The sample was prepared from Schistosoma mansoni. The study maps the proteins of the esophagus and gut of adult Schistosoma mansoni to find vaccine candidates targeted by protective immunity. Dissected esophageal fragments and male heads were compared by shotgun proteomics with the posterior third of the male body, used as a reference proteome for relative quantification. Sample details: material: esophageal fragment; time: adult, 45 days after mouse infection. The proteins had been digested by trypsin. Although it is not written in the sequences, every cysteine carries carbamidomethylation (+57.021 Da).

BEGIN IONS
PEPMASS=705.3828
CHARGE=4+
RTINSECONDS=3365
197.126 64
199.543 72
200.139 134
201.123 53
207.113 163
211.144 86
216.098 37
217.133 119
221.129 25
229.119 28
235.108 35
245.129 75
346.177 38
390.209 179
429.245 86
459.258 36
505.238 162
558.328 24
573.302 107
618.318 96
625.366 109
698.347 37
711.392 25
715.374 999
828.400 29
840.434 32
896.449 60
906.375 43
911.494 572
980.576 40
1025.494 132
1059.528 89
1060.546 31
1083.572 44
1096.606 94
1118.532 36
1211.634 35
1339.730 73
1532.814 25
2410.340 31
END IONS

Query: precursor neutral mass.
Neutral mass: 2817.502 Da; formula: (m/z − 1.00728) × 4.

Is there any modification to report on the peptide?
No reportable modification.

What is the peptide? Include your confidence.
IPFTGGPPEEVELIKDGKPVPLDTNR
Match confidence: 99%

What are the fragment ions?
201.12: int. EV-CO
211.14: b2
216.10: int. TN
217.13: int. PF-CO
229.12: int. EV
245.13: int. PF
346.18: int. PFT
390.21: y3
429.25: int. KDGK
459.26: b4
505.24: y4
573.30: b6
618.32: y5
698.35: y6-NH3
715.37: y6
896.45: b9
911.49: y8
1025.49: b10
1096.61: y10
1211.63: y11
1339.73: y12

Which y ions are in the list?
y3, y4, y5, y6, y8, y10, y11 and y12.

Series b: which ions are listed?
b2, b4, b6, b9 and b10.

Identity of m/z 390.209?
m/z 390.209, ion y3, the last 3 residues (TNR), charge 1+.

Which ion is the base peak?
The peak at m/z 715.374 is y6: the last 6 residues (PLDTNR), charge 1+.